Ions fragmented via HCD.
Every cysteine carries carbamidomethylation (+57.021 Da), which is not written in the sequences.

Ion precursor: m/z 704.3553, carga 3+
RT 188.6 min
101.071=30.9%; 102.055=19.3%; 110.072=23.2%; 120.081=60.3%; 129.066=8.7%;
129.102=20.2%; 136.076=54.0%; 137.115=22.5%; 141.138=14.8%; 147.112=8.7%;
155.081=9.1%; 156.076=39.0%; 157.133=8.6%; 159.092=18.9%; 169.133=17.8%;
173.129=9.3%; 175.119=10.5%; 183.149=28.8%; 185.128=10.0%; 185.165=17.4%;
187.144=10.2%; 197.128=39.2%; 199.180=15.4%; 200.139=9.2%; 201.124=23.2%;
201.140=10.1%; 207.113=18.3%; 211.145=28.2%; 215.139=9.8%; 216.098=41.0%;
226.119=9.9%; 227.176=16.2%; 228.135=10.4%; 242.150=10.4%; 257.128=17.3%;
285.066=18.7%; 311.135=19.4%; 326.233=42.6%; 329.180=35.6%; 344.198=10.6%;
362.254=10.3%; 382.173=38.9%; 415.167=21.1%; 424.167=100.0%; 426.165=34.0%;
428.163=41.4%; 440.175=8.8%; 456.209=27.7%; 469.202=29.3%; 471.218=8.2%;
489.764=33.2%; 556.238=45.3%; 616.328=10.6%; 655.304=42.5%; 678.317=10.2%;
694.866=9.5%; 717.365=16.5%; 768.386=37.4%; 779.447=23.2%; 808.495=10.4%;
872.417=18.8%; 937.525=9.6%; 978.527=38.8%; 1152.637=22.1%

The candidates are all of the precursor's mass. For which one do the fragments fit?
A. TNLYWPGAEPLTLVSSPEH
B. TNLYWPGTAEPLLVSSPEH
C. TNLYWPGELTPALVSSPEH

B
b and y ions matched to peaks: 10 for A, 12 for B and 10 for C.

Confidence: high
Peaks accounted for:
102.055 Imm-E
110.072 Imm-H
136.076 Imm-Y
156.076 y1
159.092 Imm-W
216.098 b2
329.180 b3
382.173 y3
456.209 internal-PGTAE
469.202 y4
489.764 y9(2+)
556.238 y5
655.304 y6
678.317 b5
717.365 y14(2+)
768.386 y7
978.527 y9